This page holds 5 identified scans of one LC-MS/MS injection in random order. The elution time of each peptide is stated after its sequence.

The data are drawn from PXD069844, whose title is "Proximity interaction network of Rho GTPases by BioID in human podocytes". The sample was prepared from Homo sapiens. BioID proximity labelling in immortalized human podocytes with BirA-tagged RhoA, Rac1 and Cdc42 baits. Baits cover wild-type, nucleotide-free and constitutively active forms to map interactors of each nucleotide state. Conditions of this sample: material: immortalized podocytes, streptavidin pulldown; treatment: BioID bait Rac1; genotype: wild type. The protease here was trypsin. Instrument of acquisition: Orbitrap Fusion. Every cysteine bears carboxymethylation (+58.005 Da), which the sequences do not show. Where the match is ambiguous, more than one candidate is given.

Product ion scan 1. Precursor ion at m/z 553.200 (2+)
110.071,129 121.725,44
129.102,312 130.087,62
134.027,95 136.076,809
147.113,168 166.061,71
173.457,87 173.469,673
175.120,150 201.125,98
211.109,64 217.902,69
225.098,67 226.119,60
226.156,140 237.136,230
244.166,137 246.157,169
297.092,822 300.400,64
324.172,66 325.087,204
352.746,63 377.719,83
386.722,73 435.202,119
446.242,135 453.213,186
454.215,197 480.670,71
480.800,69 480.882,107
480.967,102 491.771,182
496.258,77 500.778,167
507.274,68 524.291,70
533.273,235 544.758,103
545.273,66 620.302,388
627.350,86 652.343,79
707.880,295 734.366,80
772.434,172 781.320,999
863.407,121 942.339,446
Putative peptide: YCCSSAEAR
Estimated confidence: almost certain
Peak identities: {"y_7": 781.32, "a_2": 297.09, "imm Y": 136.08, "y_8": 942.34, "y_6": 620.30, "y_5": 533.27, "b_2": 325.09, "y_2": 246.16, "y_1": 175.12, "y_4": 446.24}
RT (min): 42.9

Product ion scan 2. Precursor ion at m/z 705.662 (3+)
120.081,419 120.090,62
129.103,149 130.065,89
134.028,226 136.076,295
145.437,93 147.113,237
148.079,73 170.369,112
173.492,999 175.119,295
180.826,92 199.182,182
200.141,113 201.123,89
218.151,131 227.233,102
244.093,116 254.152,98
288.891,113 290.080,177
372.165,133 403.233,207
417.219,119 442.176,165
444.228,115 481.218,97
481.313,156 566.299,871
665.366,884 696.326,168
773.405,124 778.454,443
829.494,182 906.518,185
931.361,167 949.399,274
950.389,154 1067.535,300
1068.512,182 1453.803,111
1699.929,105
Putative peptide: QFNSIEDDVCQLVYVER
Estimated confidence: almost certain
Peak identities: {"y_5": 665.37, "y_4": 566.30, "y_6": 778.45, "imm F": 120.08, "y_8": 1067.54, "y_1": 175.12, "imm Y": 136.08, "b_8": 949.40, "y_3": 403.23, "y_7": 906.52, "b_3-H2O": 372.17}
RT (min): 138.3

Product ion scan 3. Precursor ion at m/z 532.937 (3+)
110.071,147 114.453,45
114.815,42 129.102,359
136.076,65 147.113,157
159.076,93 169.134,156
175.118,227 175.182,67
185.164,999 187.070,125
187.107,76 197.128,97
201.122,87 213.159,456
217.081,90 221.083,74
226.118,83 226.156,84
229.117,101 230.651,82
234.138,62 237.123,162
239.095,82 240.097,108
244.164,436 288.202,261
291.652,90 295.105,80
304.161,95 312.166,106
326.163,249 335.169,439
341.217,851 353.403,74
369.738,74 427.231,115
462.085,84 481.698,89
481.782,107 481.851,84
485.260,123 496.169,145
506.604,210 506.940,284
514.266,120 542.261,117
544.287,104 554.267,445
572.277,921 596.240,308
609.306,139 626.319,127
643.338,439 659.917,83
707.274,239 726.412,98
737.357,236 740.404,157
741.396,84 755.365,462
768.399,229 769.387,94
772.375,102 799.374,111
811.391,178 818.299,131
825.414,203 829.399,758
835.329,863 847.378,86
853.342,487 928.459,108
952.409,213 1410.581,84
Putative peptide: SRSPGSPVGEGTGSPPK
Estimated confidence: almost certain
Peak identities: {"b_6": 572.28, "y_3": 341.22, "y_9": 829.40, "y_8-NH3": 755.37, "b_6-H2O": 554.27, "y_7": 643.34, "b_7 2+": 335.17, "y_2": 244.16, "y_1-H2O": 129.10, "b_7-H2O 2+": 326.16, "b_8": 768.40, "b_9": 825.41, "y_9-H2O": 811.39, "y_1": 147.11, "a_8": 740.40, "y_7-NH3": 626.32, "y_10": 928.46, "y_8": 772.38, "y_2-H2O": 226.16, "y_5-H2O 2+": 234.14}
RT (min): 36.8

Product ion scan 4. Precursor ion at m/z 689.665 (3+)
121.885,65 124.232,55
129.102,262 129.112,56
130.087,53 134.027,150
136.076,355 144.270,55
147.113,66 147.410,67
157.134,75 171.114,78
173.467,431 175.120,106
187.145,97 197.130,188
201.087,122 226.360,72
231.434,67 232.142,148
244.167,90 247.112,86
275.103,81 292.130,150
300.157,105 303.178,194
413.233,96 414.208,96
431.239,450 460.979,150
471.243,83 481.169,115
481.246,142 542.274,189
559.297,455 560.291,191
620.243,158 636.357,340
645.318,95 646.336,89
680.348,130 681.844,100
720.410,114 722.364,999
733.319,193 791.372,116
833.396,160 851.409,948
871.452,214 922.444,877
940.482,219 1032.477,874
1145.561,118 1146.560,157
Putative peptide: IGELKSGDACIAEYQQAGR
Estimated confidence: almost certain
Peak identities: {"y_6": 722.36, "y_7": 851.41, "y_8": 922.44, "b_10": 1032.48, "y_5": 559.30, "y_4": 431.24, "imm Y": 136.08, "b_9": 871.45, "y_3": 303.18, "y_5-NH3": 542.27, "y_7-H2O": 833.40, "b_11 iso1": 1146.56, "int. YQ": 292.13, "y_2": 232.14, "int. AE": 201.09, "b_11": 1145.56, "y_1": 175.12, "b_3": 300.16, "y_4-NH3": 414.21, "b_2": 171.11}
RT (min): 79.5

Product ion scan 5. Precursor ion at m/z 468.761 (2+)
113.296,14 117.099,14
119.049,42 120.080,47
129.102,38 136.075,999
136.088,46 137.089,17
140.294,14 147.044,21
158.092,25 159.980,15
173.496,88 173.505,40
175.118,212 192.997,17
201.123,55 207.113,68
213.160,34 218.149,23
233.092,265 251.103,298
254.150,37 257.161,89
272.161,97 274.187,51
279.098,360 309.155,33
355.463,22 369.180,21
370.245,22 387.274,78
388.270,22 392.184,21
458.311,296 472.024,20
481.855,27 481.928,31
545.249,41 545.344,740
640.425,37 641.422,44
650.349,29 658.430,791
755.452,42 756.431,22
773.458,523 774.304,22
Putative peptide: YDLSALVR
Estimated confidence: almost certain
Peak identities: {"imm Y": 136.08, "y_6": 658.43, "y_5": 545.34, "y_7": 773.46, "b_2": 279.10, "a_2": 251.10, "y_4": 458.31, "y_1": 175.12, "int. LSA": 272.16, "y_2-NH3": 257.16, "y_3": 387.27, "int. LS": 201.12, "y_2": 274.19, "y_7-H2O": 755.45, "y_6-H2O": 640.43, "int. LSA-H2O": 254.15, "int. LV": 213.16, "y_1-NH3": 158.09, "y_3-NH3": 370.25, "y_7-NH3": 756.43, "b_3": 392.18}
RT (min): 100.0